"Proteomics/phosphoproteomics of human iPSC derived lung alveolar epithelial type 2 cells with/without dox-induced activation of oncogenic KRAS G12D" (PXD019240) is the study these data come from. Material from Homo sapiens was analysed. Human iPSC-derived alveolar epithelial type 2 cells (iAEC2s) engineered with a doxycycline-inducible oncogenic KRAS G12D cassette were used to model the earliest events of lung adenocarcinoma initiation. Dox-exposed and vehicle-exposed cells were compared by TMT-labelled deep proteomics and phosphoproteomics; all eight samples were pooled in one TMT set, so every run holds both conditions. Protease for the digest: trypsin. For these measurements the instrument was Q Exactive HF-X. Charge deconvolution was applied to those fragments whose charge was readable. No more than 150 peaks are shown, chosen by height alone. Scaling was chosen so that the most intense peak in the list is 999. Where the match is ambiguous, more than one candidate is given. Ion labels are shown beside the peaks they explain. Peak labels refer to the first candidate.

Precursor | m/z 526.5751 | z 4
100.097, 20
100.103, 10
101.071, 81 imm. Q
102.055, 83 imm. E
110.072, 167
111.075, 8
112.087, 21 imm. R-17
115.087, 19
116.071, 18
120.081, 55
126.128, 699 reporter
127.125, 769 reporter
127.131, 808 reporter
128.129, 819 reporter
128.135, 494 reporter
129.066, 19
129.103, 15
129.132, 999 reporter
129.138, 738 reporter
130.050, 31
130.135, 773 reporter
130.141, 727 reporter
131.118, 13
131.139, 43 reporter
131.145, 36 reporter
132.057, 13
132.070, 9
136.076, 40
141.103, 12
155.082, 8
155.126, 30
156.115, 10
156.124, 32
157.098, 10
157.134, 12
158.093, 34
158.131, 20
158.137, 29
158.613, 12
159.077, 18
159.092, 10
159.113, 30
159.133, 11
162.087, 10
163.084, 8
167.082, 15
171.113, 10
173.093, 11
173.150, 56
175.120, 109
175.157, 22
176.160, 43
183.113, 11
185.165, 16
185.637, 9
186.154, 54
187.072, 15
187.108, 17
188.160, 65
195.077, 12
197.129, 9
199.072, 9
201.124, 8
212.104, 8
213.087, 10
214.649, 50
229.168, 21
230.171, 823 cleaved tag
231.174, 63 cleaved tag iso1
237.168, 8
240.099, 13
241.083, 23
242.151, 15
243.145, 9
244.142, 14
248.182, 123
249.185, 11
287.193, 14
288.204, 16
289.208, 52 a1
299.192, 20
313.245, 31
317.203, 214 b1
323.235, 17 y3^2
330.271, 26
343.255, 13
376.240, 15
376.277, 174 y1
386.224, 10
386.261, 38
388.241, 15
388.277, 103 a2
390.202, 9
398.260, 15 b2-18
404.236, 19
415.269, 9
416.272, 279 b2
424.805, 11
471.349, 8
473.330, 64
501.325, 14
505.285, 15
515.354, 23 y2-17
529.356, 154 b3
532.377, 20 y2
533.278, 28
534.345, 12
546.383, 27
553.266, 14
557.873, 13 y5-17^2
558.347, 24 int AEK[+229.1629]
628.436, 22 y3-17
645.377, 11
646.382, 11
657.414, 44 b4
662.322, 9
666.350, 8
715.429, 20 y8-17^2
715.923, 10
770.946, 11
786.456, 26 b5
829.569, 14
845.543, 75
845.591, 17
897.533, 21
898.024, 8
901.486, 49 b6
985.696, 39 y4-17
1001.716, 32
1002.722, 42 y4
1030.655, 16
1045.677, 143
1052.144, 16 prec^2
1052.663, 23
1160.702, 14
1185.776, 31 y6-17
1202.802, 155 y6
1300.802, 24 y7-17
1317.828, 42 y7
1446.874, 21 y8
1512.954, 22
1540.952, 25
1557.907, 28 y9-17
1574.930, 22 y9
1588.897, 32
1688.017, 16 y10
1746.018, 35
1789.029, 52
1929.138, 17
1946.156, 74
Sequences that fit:
#1 [+229.1629]-SVLQEDAEK[+229.1629]LRK[+229.1629] (firm)
Mods: a TMT 6/10/11-plex tag on the N-terminus, a TMT 6/10/11-plex tag on K9 and a TMT 6/10/11-plex tag on K12
Formula: C84[13C]12H166N21[15N]3O27
Calculated monoisotopic mass: 2102.2668 Da
Share of listed intensity explained: 79%
Bonds covered: 10 of 11
Species: Homo sapiens
Observed mass: 2102.271 Da